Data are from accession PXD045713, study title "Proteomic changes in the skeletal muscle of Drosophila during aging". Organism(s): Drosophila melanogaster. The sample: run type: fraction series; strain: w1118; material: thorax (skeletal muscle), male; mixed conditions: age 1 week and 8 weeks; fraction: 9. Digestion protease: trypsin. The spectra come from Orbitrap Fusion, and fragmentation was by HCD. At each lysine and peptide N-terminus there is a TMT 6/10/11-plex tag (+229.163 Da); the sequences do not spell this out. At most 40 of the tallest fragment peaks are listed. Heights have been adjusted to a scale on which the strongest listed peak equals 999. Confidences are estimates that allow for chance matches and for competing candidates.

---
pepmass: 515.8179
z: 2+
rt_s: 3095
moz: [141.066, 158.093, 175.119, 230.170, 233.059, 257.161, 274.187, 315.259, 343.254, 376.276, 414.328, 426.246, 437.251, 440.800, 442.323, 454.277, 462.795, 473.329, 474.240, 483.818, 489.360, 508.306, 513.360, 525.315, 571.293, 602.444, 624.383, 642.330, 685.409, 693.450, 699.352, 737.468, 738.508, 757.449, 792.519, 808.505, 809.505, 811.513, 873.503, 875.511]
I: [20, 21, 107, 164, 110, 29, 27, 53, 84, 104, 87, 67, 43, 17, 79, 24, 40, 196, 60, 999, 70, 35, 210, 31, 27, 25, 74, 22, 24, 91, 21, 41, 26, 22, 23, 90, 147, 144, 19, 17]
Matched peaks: 175.119 = y1 +R | 274.187 = y2 +V | 343.254 = b1 +L | 442.323 = b2 +V | 513.360 = b3 +A | 757.449 = b5 +PM(ox) | 158.093 = y1-NH3 | 257.161 = y2-NH3 | 454.277 = y4-CH4SO | 525.315 = y5-CH4SO | 624.383 = y6-CH4SO | 693.450 = b5-CH4SO | 792.519 = b6-CH4SO | 315.259 = a1 | 414.328 = a2 | 483.818 = precursor-CH4SO 2+ | 230.170 = tag ion
Plausible peptides:
1. LVAPM(ox)VR: 0.99
PTMs: oxidation on M5
Precursor error: +0.5 ppm